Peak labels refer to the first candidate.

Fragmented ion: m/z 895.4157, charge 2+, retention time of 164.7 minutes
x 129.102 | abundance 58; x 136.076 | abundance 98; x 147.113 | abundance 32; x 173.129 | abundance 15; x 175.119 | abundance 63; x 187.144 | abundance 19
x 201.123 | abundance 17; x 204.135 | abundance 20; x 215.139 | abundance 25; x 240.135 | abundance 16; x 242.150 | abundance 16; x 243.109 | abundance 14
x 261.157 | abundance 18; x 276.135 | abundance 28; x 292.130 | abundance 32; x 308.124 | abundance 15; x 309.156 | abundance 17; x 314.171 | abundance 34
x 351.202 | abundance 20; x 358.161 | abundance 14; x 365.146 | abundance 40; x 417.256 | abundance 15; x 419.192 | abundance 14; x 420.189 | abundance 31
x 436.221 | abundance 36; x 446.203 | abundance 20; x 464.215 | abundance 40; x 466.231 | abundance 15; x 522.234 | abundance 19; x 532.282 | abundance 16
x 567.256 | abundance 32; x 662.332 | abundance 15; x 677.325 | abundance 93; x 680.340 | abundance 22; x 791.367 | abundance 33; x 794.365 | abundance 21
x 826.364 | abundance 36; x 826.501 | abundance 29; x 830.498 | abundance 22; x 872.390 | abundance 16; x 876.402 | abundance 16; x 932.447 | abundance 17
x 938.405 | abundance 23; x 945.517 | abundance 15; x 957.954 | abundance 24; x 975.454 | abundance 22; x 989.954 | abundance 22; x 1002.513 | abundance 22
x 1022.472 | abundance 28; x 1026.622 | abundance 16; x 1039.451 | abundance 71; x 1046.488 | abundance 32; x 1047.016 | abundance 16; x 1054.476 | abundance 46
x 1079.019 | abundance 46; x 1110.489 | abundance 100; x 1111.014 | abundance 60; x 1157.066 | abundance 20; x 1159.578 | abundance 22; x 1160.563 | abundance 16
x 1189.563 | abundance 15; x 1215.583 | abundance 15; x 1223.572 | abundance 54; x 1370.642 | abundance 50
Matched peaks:
147.113,y1
204.135,y2
351.202,y3
466.231,y4
677.325,y7
791.367,y8
938.405,y9
1039.451,y10
1110.489,y11
1223.572,y12
1370.642,y13
292.130,b3
420.189,b4
567.256,b5
680.340,b6
129.102,y1-H2O
975.454,y10-CH4SO
1046.488,y11-CH4SO
1159.578,y12-CH4SO
662.332,b6-H2O
Peptide matches:
  SGFQFLATM[Oxidation]NPGGDFGK (near certain)
Matched intensity: 41%
Stretches of unproven order: S1-F3, P11-G13

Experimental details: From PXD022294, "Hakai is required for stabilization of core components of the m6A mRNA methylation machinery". The sample was prepared from Drosophila melanogaster. Sample details: strain: S2R+; material: cells; genotype: control knockdown (lacZ dsRNA). Enzyme used for proteolysis: trypsin. Fragment spectra were generated by HCD and measured on Q Exactive Plus.